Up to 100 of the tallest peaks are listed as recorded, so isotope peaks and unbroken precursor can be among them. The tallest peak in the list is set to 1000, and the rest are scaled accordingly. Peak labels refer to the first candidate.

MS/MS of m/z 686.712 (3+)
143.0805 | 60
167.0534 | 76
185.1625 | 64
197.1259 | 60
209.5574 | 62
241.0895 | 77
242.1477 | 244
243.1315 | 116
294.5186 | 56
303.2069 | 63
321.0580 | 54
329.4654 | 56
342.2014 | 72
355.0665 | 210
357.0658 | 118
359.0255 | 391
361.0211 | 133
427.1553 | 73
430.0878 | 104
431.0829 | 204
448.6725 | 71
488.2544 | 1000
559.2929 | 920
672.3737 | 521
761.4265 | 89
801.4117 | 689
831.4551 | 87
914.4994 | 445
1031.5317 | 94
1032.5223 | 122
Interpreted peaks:
b2	143.0805
b3	242.1477
IE internal	243.1315
VIE internal	342.2014
y5	488.2544
y6	559.2929
y7	672.3737
y8	801.4117
b8	831.4551
y9	914.4994
b10	1031.5317
Peptide: AAVIEYLAAEILELAGNAAR - fairly confident, 90%
Elemental formula: C92H152N24O29
Theoretical neutral mass: 2057.1157 Da
Matched intensity: 67%
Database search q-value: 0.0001
Protein's organism: Homo sapiens
Observed mass: 2057.114 Da

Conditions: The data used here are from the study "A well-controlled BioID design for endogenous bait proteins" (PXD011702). The sample comes from Homo sapiens. The study develops a BioID proximity-labelling design for endogenous p53 in which a T2A-BirA* module is knocked into the TP53 locus and a base editor converts T2A cleavage into a p53-BirA* fusion, giving isogenic control and bait populations. Endogenous-design samples are compared with forced overexpression of p53-BirA* and parental controls by label-free quantification after doxorubicin treatment, in biological triplicate. Experimental condition: strain: HCT116; material: cells; treatment: doxorubicin and biotin; dose: doxorubicin 1 µM; biotin 50 µM; time: 24 h; medium: McCoy's 5A with dialyzed FBS; extract: streptavidin enrichment of biotinylated proteins. The peptides come from proteins digested with trypsin. Tandem mass spectra were obtained on Q Exactive. Multiply charged fragments may be listed at their singly charged m/z, since the data were charge-deconvoluted.